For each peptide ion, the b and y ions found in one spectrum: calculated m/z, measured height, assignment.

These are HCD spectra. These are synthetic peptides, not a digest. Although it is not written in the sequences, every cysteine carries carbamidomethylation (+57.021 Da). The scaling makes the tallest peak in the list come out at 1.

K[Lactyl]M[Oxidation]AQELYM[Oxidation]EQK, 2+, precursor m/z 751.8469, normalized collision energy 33
m/z 147.1128, intensity 1.00, ann y1;
m/z 275.1714, intensity 0.26, ann y2;
m/z 348.1588, intensity 0.88, ann b2;
m/z 419.1959, intensity 0.43, ann b3;
m/z 551.2494, intensity 0.51, ann y4;
m/z 614.7648, intensity 0.43, ann b9++;
m/z 714.3127, intensity 0.41, ann y5;
m/z 789.3811, intensity 0.16, ann b6;
m/z 827.3968, intensity 0.45, ann y6;
m/z 956.4393, intensity 0.45, ann y7;
m/z 1084.4979, intensity 0.31, ann y8;
m/z 1155.5350, intensity 0.91, ann y9;
m/z 1302.5704, intensity 0.19, ann y10

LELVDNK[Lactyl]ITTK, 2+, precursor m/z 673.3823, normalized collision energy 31
m/z 147.1128, intensity 0.29, ann y1;
m/z 243.1339, intensity 1.00, ann b2;
m/z 248.1605, intensity 0.07, ann y2;
m/z 331.7078, intensity 0.01, ann y5++;
m/z 349.2082, intensity 0.21, ann y3;
m/z 356.2180, intensity 0.22, ann b3;
m/z 455.2864, intensity 0.01, ann b4;
m/z 462.2922, intensity 0.08, ann y4;
m/z 495.7769, intensity 0.03, ann y8++;
m/z 552.3190, intensity 0.04, ann y9++;
m/z 570.3134, intensity 0.01, ann b5;
m/z 600.3295, intensity 0.04, ann b10++;
m/z 662.4083, intensity 0.06, ann y5;
m/z 684.3563, intensity 0.01, ann b6;
m/z 884.4724, intensity 0.02, ann b7;
m/z 891.4782, intensity 0.42, ann y7;
m/z 990.5466, intensity 0.71, ann y8;
m/z 1103.6306, intensity 0.31, ann y9;
m/z 1232.6732, intensity 0.04, ann y10

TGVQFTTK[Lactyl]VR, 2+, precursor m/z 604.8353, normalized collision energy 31
m/z 159.0764, intensity 0.45, ann b2;
m/z 175.1190, intensity 1.00, ann y1;
m/z 258.1448, intensity 0.41, ann b3;
m/z 274.1874, intensity 0.20, ann y2;
m/z 338.7030, intensity 0.03, ann y5++;
m/z 386.2034, intensity 0.20, ann b4;
m/z 474.3035, intensity 0.14, ann y3;
m/z 476.2665, intensity 0.11, ann y7++;
m/z 525.8007, intensity 0.02, ann y8++;
m/z 533.2719, intensity 0.03, ann b5;
m/z 575.3511, intensity 0.28, ann y4;
m/z 676.3988, intensity 0.54, ann y5;
m/z 823.4672, intensity 0.88, ann y6;
m/z 935.4833, intensity 0.05, ann b8;
m/z 951.5258, intensity 0.46, ann y7;
m/z 1050.5942, intensity 0.02, ann y8;
m/z 1107.6157, intensity 0.01, ann y9

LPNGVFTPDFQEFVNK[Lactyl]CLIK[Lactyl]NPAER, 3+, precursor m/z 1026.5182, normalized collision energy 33
m/z 175.1190, intensity 0.63, ann y1;
m/z 211.1441, intensity 0.23, ann b2;
m/z 304.1616, intensity 0.15, ann y2;
m/z 325.1870, intensity 0.06, ann b3;
m/z 375.1987, intensity 0.04, ann y3;
m/z 382.2085, intensity 0.09, ann b4;
m/z 472.2514, intensity 0.89, ann y4;
m/z 481.2769, intensity 0.16, ann b5;
m/z 586.2944, intensity 0.93, ann y5;
m/z 628.3453, intensity 0.15, ann b6;
m/z 729.3930, intensity 0.28, ann b7;
m/z 786.4105, intensity 1.00, ann y6;
m/z 899.4945, intensity 0.59, ann y7;
m/z 941.4727, intensity 0.32, ann b9;
m/z 953.4727, intensity 0.10, ann b16++;
m/z 1012.5786, intensity 0.45, ann y8;
m/z 1088.5411, intensity 0.19, ann b10;
m/z 1216.5997, intensity 0.07, ann b11;
m/z 1345.6423, intensity 0.22, ann b12;
m/z 1705.8220, intensity 0.05, ann b15

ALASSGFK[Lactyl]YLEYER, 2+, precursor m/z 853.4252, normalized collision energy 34
m/z 175.1190, intensity 0.93, ann y1;
m/z 185.1284, intensity 1.00, ann b2;
m/z 256.1656, intensity 0.22, ann b3;
m/z 304.1616, intensity 0.31, ann y2;
m/z 343.1976, intensity 0.10, ann b4;
m/z 467.2249, intensity 0.21, ann y3;
m/z 487.2511, intensity 0.10, ann b6;
m/z 596.2675, intensity 0.24, ann y4;
m/z 709.3515, intensity 0.29, ann y5;
m/z 872.4149, intensity 0.35, ann y6;
m/z 1072.5310, intensity 0.39, ann y7;
m/z 1219.5994, intensity 0.11, ann y8;
m/z 1276.6208, intensity 0.19, ann y9;
m/z 1450.6849, intensity 0.10, ann y11

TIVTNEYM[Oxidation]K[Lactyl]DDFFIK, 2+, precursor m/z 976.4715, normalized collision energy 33
m/z 147.1128, intensity 0.26, ann y1;
m/z 215.1390, intensity 1.00, ann b2;
m/z 260.1969, intensity 0.20, ann y2;
m/z 314.2074, intensity 0.16, ann b3;
m/z 407.2653, intensity 0.19, ann y3;
m/z 415.2551, intensity 0.06, ann b4;
m/z 554.3337, intensity 0.28, ann y4;
m/z 647.8048, intensity 0.03, ann y9++;
m/z 658.3406, intensity 0.04, ann b6;
m/z 669.3607, intensity 0.21, ann y5;
m/z 784.3876, intensity 0.20, ann y6;
m/z 819.8715, intensity 0.02, ann y12++;
m/z 984.5037, intensity 0.33, ann y7;
m/z 1131.5391, intensity 0.26, ann y8;
m/z 1294.6024, intensity 0.29, ann y9;
m/z 1423.6450, intensity 0.11, ann y10;
m/z 1537.6879, intensity 0.13, ann y11;
m/z 1638.7356, intensity 0.16, ann y12;
m/z 1737.8040, intensity 0.07, ann y13